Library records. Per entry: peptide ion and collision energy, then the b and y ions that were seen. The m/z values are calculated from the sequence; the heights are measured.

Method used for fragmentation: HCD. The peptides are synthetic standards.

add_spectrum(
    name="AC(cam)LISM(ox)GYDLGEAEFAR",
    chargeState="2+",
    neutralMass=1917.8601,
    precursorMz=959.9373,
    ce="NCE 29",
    mass=[175.119,232.075,246.156,345.159,393.224,458.243,522.267,545.275,593.304,687.803,692.311,722.347,731.319,779.368,892.452,1007.479,1027.422,1170.543,1227.564,1374.599,1397.608,1461.631,1574.716,1687.800],
    rel_int=[7,83,7,100,15,10,8,3,16,1,2,5,5,36,28,26,1,13,50,12,50,53,12,3],
    assignment=["y_1","b_2","y_2","b_3","y_3","b_4","y_4","b_5","y_5","y_12++","b_6","y_6","y_13++","y_7","y_8","y_9","b_9","y_10","y_11","y_12","b_13","y_13","y_14","y_15"]
)

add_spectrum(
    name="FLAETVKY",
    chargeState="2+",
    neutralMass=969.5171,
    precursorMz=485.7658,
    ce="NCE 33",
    mass=[182.081,261.160,310.176,332.197,409.245,510.292,639.335,710.372,823.456],
    rel_int=[28,48,86,7,11,15,17,100,25],
    assignment=["y_1","b_2","y_2","b_3","y_3","y_4","y_5","y_6","y_7"]
)

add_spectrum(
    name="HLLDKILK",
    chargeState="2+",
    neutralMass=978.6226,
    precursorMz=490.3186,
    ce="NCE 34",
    mass=[147.113,251.150,260.197,364.234,479.261,501.376,616.403,729.487,833.524,842.571],
    rel_int=[63,100,2,16,74,23,9,71,12,48],
    assignment=["y_1","b_2","y_2","b_3","b_4","y_4","y_5","y_6","b_7","y_7"]
)

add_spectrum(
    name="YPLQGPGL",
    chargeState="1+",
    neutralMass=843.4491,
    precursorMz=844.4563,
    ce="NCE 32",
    mass=[261.123,286.176,343.198,374.207,471.256,502.266,559.287,681.393,713.362],
    rel_int=[68,95,50,36,41,100,45,54,11],
    assignment=["b_2","y_3","y_4","b_3","y_5","b_4","b_5","y_7","b_7"]
)

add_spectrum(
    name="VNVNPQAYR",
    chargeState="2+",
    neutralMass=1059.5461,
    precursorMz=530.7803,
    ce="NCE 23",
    mass=[175.119,214.119,313.187,317.669,338.182,409.219,424.225,427.230,481.246,537.278,634.331,748.374,847.442,886.442,961.485],
    rel_int=[11,81,29,6,7,6,8,26,8,3,100,59,48,5,7],
    assignment=["y_1","b_2","b_3","y_5++","y_2","y_3","y_7++","b_4","y_8++","y_4","y_5","y_6","y_7","b_8","y_8"]
)

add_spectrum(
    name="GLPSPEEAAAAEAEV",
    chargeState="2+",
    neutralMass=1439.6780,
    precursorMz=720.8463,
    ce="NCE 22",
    mass=[118.086,171.113,247.129,318.166,355.198,447.209,518.246,589.283,710.336,781.373,852.410,923.447,994.484,1086.495,1123.527,1194.564,1323.606],
    rel_int=[72,30,70,34,49,38,41,75,40,52,77,59,97,56,89,100,54],
    assignment=["y_1","b_2","y_2","y_3","b_4","y_4","y_5","y_6","b_7","b_8","b_9","b_10","b_11","y_11","b_12","b_13","b_14"]
)

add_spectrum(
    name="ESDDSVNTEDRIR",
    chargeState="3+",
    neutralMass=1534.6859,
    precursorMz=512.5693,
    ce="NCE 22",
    mass=[217.082,280.169,344.690,395.214,444.304,452.236,501.770,545.286,602.799,660.313,703.829],
    rel_int=[3,2,4,15,1,99,82,100,47,46,10],
    assignment=["b_2","y_4++","y_5++","y_6++","y_3","y_7++","y_8++","y_9++","y_10++","y_11++","y_12++"]
)

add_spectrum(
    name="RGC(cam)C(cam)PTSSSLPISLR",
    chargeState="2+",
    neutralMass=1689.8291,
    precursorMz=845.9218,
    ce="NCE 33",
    mass=[175.119,288.203,374.160,375.235,393.248,497.197,534.191,553.740,585.372,602.266,698.456,732.292,785.488,819.324,872.520,906.356,959.552,993.388,1106.472,1157.652,1316.609,1403.641,1477.714,1516.725,1534.735],
    rel_int=[100,9,7,10,9,4,24,4,30,6,9,6,8,7,13,6,14,34,98,59,23,16,8,28,35],
    assignment=["y_1","y_2","b_3","y_3","y_7++","b_9++","b_4","b_10++","y_5","b_11++","y_6","b_6","y_7","b_7","y_8","b_8","y_9","b_9","b_10","y_11","b_12","b_13","y_13","b_14","y_14"]
)

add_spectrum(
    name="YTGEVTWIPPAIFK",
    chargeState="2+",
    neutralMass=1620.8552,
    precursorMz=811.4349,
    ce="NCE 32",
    mass=[147.113,265.118,294.181,322.140,407.265,451.182,478.302,550.251,575.355,651.298,672.408,785.492,837.378,971.571,1072.619,1171.687,1357.751],
    rel_int=[2,9,5,2,2,9,1,2,6,1,100,14,1,7,13,4,2],
    assignment=["y_1","b_2","y_2","b_3","y_3","b_4","y_4","b_5","y_5","b_6","y_6","y_7","b_7","y_8","y_9","y_10","y_12"]
)

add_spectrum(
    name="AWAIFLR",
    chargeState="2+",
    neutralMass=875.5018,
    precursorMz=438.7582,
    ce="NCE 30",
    mass=[175.119,258.124,288.203,329.161,435.271,548.355,619.393,805.472],
    rel_int=[9,26,2,5,12,22,100,2],
    assignment=["y_1","b_2","y_2","b_3","y_3","y_4","y_5","y_6"]
)

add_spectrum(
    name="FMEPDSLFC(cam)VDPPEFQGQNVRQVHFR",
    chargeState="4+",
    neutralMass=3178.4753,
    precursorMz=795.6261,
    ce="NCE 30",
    mass=[175.119,279.116,408.159,581.301,613.652,620.837,684.866,686.373,758.400,820.355,822.921,871.448,919.974,967.423,977.488,1027.022,1107.037,1127.454,1341.549],
    rel_int=[3,6,5,8,56,3,3,1,9,11,6,35,100,6,11,2,3,2,2],
    assignment=["y_1","b_2","b_3","y_14+++","y_15+++","y_10++","y_11++","y_5","y_12++","b_7","y_13++","y_14++","y_15++","b_8","y_16++","y_17++","y_18++","b_9","b_11"]
)

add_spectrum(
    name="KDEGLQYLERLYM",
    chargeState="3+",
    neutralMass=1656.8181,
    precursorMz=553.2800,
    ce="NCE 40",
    mass=[150.058,244.129,313.122,336.172,373.172,430.193,543.277,582.307,616.817,643.334,671.336,711.349,824.433,834.399,947.483,987.497,1076.526],
    rel_int=[57,34,18,2,11,38,61,29,32,3,39,100,72,13,1,50,3],
    assignment=["y_1","b_2","y_2","b_6++","b_3","b_4","b_5","y_4","b_10++","y_10++","b_6","y_5","y_6","b_7","b_8","y_7","b_9"]
)

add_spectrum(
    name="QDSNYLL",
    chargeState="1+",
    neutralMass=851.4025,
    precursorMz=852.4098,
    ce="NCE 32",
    mass=[244.093,331.125,445.168,608.231,721.315],
    rel_int=[100,42,81,62,35],
    assignment=["b_2","b_3","b_4","b_5","b_6"]
)

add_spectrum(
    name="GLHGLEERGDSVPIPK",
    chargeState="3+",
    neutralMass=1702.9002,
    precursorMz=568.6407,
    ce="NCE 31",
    mass=[147.113,244.166,308.172,365.193,454.302,478.277,532.760,549.301,576.276,607.320,625.810,670.364,674.336,698.875,730.878,767.405,1064.512,1151.544,1250.612],
    rel_int=[10,100,16,3,4,3,4,8,19,3,42,4,34,31,11,9,2,2,15],
    assignment=["y_1","y_2","b_3","b_4","y_4","b_5","b_10++","y_10++","b_11++","b_6","b_12++","y_12++","b_13++","y_13++","b_14++","y_14++","b_10","b_11","b_12"]
)